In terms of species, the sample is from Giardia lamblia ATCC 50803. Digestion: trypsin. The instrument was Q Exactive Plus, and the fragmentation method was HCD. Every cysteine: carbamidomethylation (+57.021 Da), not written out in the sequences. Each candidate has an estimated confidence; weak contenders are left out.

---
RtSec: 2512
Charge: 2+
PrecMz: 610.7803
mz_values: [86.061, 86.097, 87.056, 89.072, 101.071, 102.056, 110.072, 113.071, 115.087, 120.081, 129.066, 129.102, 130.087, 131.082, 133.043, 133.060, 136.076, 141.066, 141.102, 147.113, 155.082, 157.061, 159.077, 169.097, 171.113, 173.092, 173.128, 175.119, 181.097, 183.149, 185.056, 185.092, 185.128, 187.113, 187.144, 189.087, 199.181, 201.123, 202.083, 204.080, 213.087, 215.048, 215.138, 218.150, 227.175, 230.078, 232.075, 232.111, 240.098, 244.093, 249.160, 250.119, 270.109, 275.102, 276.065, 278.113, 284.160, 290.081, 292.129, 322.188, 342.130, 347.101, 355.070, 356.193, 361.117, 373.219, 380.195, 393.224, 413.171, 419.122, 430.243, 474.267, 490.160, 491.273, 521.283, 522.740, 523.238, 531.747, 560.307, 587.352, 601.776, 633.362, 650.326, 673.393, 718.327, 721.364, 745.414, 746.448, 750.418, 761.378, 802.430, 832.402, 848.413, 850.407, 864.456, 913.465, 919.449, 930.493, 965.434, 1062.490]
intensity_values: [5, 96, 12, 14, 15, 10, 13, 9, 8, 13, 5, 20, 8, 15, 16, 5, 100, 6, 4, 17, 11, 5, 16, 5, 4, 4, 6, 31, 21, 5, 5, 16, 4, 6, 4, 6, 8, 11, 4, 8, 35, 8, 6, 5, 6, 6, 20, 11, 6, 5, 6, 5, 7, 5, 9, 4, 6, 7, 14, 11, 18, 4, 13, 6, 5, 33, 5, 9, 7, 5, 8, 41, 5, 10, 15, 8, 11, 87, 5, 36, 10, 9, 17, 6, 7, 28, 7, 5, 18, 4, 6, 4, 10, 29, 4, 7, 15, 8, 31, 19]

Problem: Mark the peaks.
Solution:
* 101.071 = imm Q
* 102.056 = imm E
* 120.081 = imm F
* 131.082 = a(2)
* 141.066 = b(2)-H2O
* 159.077 = b(2)
* 175.119 = y(1)
* 322.188 = y(2)
* 342.130 = internal PDE
* 393.224 = y(3)
* 521.283 = y(4)
* 522.740 = y(9)-H2O(2+)
* 523.238 = y(9)-NH3(2+)
* 531.747 = y(9)(2+)
* 601.776 = parent-H2O(2+)
* 650.326 = y(5)
* 721.364 = y(6)
* 832.402 = y(7)-H2O
* 850.407 = y(7)
* 965.434 = y(8)
* 1062.490 = y(9)

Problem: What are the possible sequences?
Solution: GTPDEAEQAFR (almost certain)